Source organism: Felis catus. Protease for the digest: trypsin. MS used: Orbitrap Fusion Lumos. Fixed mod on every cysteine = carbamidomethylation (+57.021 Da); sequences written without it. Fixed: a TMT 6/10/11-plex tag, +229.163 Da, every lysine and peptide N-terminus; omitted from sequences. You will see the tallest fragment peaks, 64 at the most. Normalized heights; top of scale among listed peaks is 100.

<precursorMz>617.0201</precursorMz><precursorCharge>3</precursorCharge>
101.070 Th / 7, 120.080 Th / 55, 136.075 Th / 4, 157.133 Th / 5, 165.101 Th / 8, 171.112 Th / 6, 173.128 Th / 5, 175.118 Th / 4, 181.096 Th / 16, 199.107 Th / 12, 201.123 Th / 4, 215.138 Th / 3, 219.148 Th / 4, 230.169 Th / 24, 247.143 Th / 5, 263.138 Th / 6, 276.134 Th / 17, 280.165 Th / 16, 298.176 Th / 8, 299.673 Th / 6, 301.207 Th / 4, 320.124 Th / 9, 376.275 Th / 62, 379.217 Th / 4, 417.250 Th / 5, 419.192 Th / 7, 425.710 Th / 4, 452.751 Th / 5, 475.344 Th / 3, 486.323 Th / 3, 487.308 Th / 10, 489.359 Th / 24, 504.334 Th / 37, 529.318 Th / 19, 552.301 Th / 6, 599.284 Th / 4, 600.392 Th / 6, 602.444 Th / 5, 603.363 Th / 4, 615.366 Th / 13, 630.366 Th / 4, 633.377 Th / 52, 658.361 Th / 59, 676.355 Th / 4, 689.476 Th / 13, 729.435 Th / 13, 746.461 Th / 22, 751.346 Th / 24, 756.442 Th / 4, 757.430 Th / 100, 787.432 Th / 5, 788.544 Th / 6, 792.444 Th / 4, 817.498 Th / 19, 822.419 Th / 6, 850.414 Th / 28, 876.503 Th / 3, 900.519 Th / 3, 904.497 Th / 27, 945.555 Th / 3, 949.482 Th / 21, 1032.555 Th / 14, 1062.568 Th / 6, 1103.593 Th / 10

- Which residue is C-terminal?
  Residue: lysine (K).

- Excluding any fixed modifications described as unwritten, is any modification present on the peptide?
  No.

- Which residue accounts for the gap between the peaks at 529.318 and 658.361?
  The distance between the peaks is 129.043, which fits the residue mass of glutamate (E), 129.043.

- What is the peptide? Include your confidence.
  ALDEVFQAIEQK 0.99

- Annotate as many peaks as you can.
  757.430,b5+
376.275,y1+
658.361,b4+
120.080,F immonium
633.377,y3+
504.334,y2+
904.497,b6+
230.169,whole tag
746.461,y4+
817.498,y5+
529.318,b3+
276.134,int(FQ)
1032.555,b7+
615.366,y3-H2O+
729.435,y4-NH3+
1103.593,b8+
487.308,y2-NH3+
101.070,Q immonium
247.143,int(VF)
301.207,b1+
219.148,int(VF-CO)
630.366,a4+
486.323,y2-H2O+
876.503,a6+
945.555,y6+

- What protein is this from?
  WH2 domain-containing protein (A0ABI7XFK7), residues 132 to 143.

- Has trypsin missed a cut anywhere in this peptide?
  Zero missed sites.